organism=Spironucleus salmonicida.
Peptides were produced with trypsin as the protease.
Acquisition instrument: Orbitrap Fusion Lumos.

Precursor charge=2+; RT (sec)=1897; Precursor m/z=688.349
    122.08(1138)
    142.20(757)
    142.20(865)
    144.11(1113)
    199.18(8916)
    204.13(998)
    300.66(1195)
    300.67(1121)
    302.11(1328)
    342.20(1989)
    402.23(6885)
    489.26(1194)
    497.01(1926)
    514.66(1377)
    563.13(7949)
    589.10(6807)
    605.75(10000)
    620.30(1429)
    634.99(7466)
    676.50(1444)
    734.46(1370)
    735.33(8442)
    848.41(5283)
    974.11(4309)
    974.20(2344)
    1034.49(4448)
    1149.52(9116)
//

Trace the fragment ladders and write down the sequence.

With m/z 688.349 and charge 2+, the precursor has a neutral mass of 1374.683 Da.

Here is the y series, read from the C-terminus and starting from water plus a proton (19.018):
y2 204.13: +185.11 = a gap that could be G + K
y4 402.23: +198.10 = a gap that could be P + T
y5 489.26: +87.03 = S
y6 620.30: +131.04 = M
y7 735.33: +115.03 = D
y8 848.41: +113.08 = L/I
y9 1034.49: +186.08 = W
y10 1149.52: +115.03 = D
Mass difference, last y ion to MH+: 226.17 = maybe L/I + L/I

Reading, N- to C-terminus: (226.17 Da)DWLDMS(198.10 Da)(185.11 Da) (unresolved stretches are given as masses). L stands for leucine or isoleucine, which have the same mass.

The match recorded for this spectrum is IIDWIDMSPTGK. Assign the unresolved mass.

II accounts for the 226.17 gap (calc. 226.168).
PT accounts for the 198.10 gap (calc. 198.100).
GK accounts for the 185.11 gap (calc. 185.116).
The peptide's calculated mass is 1374.685 Da.

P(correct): 99%
Annotated peaks:
- y2+, 204.13
- y4+, 402.23
- y5+, 489.26
- y6+, 620.30
- y7+, 735.33
- y8+, 848.41
- y9+, 1034.49
- y10+, 1149.52
- b3+, 342.20
- a2+, 199.18
- internal DW, 302.11